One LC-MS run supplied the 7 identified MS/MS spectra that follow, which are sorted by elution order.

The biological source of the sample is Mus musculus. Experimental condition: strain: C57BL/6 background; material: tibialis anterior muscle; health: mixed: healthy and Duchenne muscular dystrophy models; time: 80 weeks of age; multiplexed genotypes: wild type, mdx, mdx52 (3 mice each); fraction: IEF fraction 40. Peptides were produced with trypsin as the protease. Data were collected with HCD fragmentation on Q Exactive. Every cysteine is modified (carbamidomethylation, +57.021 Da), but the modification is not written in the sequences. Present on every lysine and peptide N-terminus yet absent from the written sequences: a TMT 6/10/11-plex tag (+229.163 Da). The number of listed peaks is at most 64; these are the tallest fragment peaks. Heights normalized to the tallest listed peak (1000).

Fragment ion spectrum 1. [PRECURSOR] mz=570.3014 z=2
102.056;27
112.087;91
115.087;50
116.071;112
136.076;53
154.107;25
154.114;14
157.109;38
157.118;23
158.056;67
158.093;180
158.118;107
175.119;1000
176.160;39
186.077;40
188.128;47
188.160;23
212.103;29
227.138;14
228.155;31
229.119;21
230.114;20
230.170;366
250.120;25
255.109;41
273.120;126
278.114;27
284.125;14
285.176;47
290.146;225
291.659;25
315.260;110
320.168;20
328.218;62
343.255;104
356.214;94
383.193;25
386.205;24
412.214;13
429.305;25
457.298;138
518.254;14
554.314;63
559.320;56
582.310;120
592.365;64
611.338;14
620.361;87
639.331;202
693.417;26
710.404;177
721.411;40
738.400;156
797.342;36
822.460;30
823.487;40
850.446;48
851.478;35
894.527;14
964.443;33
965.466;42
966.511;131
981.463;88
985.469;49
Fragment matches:
mz,ion
175.119,y1 +R
290.146,y2 +D
797.342,y6
343.255,b1 +I
457.298,b2 +N
620.361,b3 +Y
721.411,b4 +T
850.446,b5 +E
157.109,y1-H2O
158.093,y1-NH3
273.120,y2-NH3
315.260,a1
429.305,a2
592.365,a3
693.417,a4
822.460,a5
250.120,int. NY-CO
278.114,int. NY
102.056,immonium E
112.087,immonium R-NH3
136.076,immonium Y
230.170,whole tag
Candidate: INYTEDR (prob. 0.99)
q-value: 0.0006 | Species: Mus musculus | Observed mass: 1138.588 Da

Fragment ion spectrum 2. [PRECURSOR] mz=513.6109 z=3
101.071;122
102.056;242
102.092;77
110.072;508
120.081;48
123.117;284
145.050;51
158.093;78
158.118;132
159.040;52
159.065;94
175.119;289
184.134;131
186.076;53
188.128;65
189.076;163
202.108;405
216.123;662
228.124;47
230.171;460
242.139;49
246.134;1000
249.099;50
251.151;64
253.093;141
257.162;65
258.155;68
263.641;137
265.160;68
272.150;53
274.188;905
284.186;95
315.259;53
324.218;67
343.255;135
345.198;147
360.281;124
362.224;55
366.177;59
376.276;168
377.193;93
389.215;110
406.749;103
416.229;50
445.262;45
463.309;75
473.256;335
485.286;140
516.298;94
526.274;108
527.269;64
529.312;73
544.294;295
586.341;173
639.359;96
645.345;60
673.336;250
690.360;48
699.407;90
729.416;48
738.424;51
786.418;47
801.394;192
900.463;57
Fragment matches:
mz,ion
175.119,y1 +R
274.188,y2 +V
389.215,y3 +D
526.274,y4 +H
263.641,y4 2+
639.359,y5 +L
738.424,y6 +V
345.198,b1 +D
473.256,b2 +Q
544.294,b3 +A
673.336,b4 +E
801.394,b5 +Q
900.463,b6 +V
158.093,y1-NH3
257.162,y2-NH3
527.269,b3-NH3
445.262,a2
516.298,a3
645.345,a4
366.177,int. LHD
101.071,immonium Q
102.056,immonium E
110.072,immonium H
230.171,whole tag
Candidate: DQAEQVLHDVR (prob. 0.99)
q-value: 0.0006 | Species: Mus musculus | Observed mass: 1537.811 Da

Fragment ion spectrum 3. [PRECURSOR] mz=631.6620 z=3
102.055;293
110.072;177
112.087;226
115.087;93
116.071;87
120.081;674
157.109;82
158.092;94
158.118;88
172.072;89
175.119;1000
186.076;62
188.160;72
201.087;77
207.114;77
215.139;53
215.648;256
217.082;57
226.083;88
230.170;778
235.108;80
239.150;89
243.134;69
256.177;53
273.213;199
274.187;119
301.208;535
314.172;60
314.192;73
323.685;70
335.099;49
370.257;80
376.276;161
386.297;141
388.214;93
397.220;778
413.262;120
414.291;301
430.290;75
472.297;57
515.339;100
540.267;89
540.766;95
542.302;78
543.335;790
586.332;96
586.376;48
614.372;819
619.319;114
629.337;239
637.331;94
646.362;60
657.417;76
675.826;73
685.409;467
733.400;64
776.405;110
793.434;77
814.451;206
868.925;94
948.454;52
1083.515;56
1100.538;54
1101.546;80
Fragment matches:
mz,ion
175.119,y1 +R
430.290,y3 +VR
215.648,y3 2+
646.362,y5 +SE
323.685,y5 2+
793.434,y6 +F
397.220,y6 2+
540.267,y9 2+ +NGD
675.826,y12 2+ +AAE
301.208,b1 +A
414.291,b2 +I
543.335,b3 +E
614.372,b4 +A
685.409,b5 +A
814.451,b6 +E
1100.538,b9 +NGD
157.109,y1-H2O
158.092,y1-NH3
314.192,y2-NH3
413.262,y3-NH3
542.302,y4-NH3
629.337,y5-NH3
776.405,y6-NH3
388.214,y6-H2O 2+
948.454,y8-NH3
1083.515,b9-NH3
273.213,a1
386.297,a2
515.339,a3
586.376,a4
657.417,a5
172.072,int. NG
201.087,int. EA
207.114,int. FS-CO
215.139,int. IE-CO
217.082,int. SE
235.108,int. FS
243.134,int. IE
256.177,int. VR
314.172,int. IEA
102.055,immonium E
112.087,immonium R-NH3
120.081,immonium F
230.170,whole tag
540.766,y9 2+ iso1
Candidate: AIEAAENGDFSEVRR (prob. 0.99)
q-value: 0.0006 | Species: Mus musculus | Observed mass: 1891.964 Da

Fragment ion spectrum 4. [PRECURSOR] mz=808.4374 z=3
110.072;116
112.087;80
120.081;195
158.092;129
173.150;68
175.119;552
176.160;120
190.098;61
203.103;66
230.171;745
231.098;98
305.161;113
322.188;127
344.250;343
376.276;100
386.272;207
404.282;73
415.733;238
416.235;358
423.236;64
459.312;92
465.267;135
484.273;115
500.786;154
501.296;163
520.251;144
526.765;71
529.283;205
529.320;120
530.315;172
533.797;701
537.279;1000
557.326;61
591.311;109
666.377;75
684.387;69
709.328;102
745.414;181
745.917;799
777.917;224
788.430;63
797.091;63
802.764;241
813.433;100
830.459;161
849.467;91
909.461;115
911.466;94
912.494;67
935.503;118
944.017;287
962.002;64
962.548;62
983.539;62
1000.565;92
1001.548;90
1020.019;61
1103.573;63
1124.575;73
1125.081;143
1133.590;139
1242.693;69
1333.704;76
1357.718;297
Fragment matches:
mz,ion
175.119,y1 +R
322.188,y2 +F
423.236,y3 +T
537.279,y4 +N
709.328,y6 +GD
533.797,y7 2+ +K
591.311,y8 2+ +D
962.002,y15 2+
386.272,b1 +R
501.296,b2 +D
830.459,b5 +TVE
415.733,b5 2+
465.267,b6 2+ +V
1000.565,b7 +A
500.786,b7 2+
557.326,b8 2+ +L
1242.693,b9 +E
1357.718,b10 +D
944.017,b13 2+ +KGD
158.092,y1-NH3
305.161,y2-NH3
520.251,y4-NH3
484.273,b2-NH3
684.387,b4-NH3
813.433,b5-NH3
912.494,b6-NH3
983.539,b7-NH3
935.503,b13-NH3 2+
802.764,prec-NH3 3+
530.315,int. DKG
112.087,immonium R-NH3
120.081,immonium F
230.171,whole tag
Candidate: RDTVEVALEDKGDNTFR (prob. 0.99)
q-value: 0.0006 | Species: Mus musculus | Observed mass: 2422.290 Da

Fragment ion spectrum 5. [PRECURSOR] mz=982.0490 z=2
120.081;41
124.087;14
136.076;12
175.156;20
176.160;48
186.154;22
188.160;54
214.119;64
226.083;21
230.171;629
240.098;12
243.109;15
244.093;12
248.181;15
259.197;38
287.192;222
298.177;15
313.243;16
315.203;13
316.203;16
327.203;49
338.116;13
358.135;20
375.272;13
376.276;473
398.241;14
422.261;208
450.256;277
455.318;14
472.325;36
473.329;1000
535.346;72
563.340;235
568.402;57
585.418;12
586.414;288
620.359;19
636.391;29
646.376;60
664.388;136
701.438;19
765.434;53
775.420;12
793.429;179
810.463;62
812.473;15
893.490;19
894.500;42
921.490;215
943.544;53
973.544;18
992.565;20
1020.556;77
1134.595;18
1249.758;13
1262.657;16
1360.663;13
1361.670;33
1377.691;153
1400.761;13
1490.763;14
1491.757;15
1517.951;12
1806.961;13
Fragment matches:
mz,ion
376.276,y1 +K
473.329,y2 +P
586.414,y3 +L
701.438,y4 +D
943.544,y6 +NQ
1400.761,y10
287.192,b1 +G
450.256,b2 +Y
563.340,b3 +L
664.388,b4 +T
793.429,b5 +E
921.490,b6 +Q
1020.556,b7 +V
1134.595,b8 +N
1262.657,b9 +Q
1377.691,b10 +D
1490.763,b11 +L
455.318,y2-H2O
568.402,y3-H2O
812.473,y5-NH3
646.376,b4-H2O
775.420,b5-H2O
1360.663,b10-NH3
259.197,a1
422.261,a2
535.346,a3
636.391,a4
765.434,a5
893.490,a6
992.565,a7
973.544,prec-NH3 2+
214.119,int. VN
243.109,int. NQ
244.093,int. QD
358.135,int. NQD
136.076,immonium Y
230.171,whole tag
1491.757,b11 iso1
Candidate: GYLTEQVNQDLPK (prob. 0.99)
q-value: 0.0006 | Species: Mus musculus | Observed mass: 1962.083 Da

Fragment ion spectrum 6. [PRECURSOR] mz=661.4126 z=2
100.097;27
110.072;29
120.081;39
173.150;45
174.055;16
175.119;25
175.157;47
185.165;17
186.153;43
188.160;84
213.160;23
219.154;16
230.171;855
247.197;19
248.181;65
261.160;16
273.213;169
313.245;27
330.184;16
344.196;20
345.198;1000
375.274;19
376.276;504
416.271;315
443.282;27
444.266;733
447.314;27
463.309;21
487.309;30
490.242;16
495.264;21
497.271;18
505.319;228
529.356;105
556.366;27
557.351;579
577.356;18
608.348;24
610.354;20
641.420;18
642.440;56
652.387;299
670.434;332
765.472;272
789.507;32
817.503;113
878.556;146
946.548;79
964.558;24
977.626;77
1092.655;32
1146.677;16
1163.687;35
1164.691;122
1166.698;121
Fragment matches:
mz,ion
376.276,y1 +K
505.319,y2 +E
652.387,y3 +F
765.472,y4 +L
878.556,y5 +I
977.626,y6 +V
345.198,b1 +D
444.266,b2 +V
557.351,b3 +I
670.434,b4 +L
817.503,b5 +F
946.548,b6 +E
487.309,y2-H2O
416.271,a2
529.356,a3
642.440,a4
789.507,a5
185.165,int. VI-CO
213.160,int. VI
261.160,int. LF
120.081,immonium F
230.171,whole tag
Candidate: DVILFEK (prob. 0.99)
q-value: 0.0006 | Species: Mus musculus | Observed mass: 1320.811 Da

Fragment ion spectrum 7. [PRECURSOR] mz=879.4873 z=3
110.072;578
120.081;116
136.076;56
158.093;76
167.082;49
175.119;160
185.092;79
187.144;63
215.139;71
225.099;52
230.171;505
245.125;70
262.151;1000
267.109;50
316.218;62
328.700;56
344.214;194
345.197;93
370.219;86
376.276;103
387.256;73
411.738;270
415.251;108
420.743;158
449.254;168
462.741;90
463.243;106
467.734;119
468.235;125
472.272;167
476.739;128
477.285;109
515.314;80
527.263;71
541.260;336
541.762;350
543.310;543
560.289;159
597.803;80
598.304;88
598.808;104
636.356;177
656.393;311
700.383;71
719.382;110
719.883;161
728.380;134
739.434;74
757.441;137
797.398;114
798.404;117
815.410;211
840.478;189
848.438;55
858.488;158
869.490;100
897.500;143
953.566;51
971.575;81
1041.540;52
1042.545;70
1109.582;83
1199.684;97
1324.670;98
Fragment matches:
mz,ion
175.119,y1 +R
262.151,y2 +S
897.500,y5 +YKD
449.254,y5 2+
1109.582,y7 +PD
598.808,y8 2+ +S
1324.670,y10 +GA
719.382,y11 2+ +L
344.214,b1 +N
415.251,b2 +A
472.272,b3 +G
543.310,b4 +A
656.393,b5 +L
757.441,b6 +T
858.488,b7 +T
971.575,b8 +L
1199.684,b10 +LD
158.093,y1-NH3
245.125,y2-NH3
739.434,b6-H2O
840.478,b7-H2O
953.566,b8-H2O
316.218,a1
387.256,a2
515.314,a4
167.082,int. SP-H2O
185.092,int. SP
187.144,int. LT-CO
215.139,int. LT
636.356,int. DYK
848.438,int. PDYKD
136.076,immonium Y
230.171,whole tag
719.883,y11 2+ iso1
Candidate: NAGALTTLLDLGASPDYKDSR (prob. 0.99)
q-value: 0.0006 | Species: Mus musculus | Observed mass: 2635.440 Da